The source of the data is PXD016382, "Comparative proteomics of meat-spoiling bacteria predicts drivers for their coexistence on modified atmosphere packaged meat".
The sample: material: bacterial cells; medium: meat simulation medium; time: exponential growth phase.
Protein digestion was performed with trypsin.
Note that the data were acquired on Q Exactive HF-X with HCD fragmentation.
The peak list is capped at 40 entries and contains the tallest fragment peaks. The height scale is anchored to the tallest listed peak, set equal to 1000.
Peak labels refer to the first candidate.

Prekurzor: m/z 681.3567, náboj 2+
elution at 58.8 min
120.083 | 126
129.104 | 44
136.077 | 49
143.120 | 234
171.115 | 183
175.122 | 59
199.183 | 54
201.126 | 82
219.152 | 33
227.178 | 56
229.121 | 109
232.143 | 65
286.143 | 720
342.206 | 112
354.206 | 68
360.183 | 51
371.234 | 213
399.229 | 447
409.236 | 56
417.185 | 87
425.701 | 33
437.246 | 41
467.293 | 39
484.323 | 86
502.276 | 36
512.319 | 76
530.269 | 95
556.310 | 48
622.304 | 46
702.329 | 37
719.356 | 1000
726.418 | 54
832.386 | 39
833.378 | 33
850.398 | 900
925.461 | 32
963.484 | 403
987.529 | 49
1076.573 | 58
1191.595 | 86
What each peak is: y_1 at 175.122; y_2 at 232.143; y_5 at 622.304; y_6 at 719.356; y_6++ at 360.183; y_7 at 850.398; y_7++ at 425.701; y_8 at 963.484; y_9 at 1076.573; y_10 at 1191.595; b_2 at 171.115; b_3 at 286.143; b_4 at 399.229; b_5 at 512.319; y_6-NH3 at 702.329; y_7-H2O at 832.386; y_7-NH3 at 833.378; y_7-NH3++ at 417.185; y_9-NH3++ at 530.269; a_2 at 143.120; a_4 at 371.234; internal LI-CO at 199.183; internal ID-CO at 201.126; internal LI at 227.178; internal ID at 229.121; internal IDL at 342.206; imm(F) at 120.083
Sequence: GIDLIMPFNEGR - 99%
PTMs: none | Chemical formula: C60H96N16O18S | Calculated monoisotopic mass: 1360.6809 Da | Error: +13.2 ppm | Bonds covered: 8 of 11 | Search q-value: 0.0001 | Neutral mass: 1360.699 Da | Order taken from the database: G1-I2, F8-E10